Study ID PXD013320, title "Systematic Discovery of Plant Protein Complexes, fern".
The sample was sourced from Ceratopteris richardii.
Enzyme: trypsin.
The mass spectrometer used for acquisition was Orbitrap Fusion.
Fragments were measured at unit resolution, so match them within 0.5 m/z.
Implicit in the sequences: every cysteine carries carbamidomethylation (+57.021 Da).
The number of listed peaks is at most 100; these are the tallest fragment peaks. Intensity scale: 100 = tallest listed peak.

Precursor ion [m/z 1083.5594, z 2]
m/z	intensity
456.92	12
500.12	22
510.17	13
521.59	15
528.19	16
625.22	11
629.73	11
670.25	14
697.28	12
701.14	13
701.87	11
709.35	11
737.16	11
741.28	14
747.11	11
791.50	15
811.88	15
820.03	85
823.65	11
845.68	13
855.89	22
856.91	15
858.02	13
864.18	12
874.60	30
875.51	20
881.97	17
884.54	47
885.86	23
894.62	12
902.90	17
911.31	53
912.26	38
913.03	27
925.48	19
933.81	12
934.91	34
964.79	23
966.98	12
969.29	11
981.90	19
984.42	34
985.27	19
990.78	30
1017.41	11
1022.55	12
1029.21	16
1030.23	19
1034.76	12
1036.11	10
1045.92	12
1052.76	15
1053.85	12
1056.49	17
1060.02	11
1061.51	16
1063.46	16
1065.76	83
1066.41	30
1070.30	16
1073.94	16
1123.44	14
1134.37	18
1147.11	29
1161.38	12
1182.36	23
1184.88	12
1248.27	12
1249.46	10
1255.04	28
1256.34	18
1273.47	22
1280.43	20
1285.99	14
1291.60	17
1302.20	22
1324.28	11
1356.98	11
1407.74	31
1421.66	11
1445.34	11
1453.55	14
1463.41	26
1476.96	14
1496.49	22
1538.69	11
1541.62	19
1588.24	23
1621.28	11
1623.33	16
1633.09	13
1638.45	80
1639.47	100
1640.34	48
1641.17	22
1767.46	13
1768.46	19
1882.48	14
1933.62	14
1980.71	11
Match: SVLVEPTSGNTGIGLAFM(ox)AASK (90%)
Modifications: oxidation on M18 | Molecular formula: C94H156N24O32S | Monoisotopic mass: 2165.1038 Da | Error: +0.2 ppm | Bonds covered: 9 of 21 | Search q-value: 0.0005 | Protein match: Cysteine synthase (KP509_02G017000, A0A8T2VBN8) | Protein positions: 71-92 | Taxon: Ceratopteris richardii | Neutral mass: 2165.104 Da | Residues whose order the peaks leave open: S1-V2, T7-N10, T11-I13, G14-L15, F17-K22
Annotated peaks: 670.25 [y6]; 741.28 [y7]; 911.31 [y9]; 1182.36 [y12]; 1541.62 [y16]; 1638.45 [y17]; 820.03 [y17 2+]; 1767.46 [y18]; 884.54 [y18 2+]; 933.81 [y19 2+]; 990.78 [y20 2+]; 528.19 [b5]; 625.22 [b6]; 984.42 [b10]; 1496.49 [b16]; 510.17 [b5-H2O]; 500.12 [a5]; 912.26 [y9 M+1]; 985.27 [b10 M+1]; 1639.47 [y17 M+1]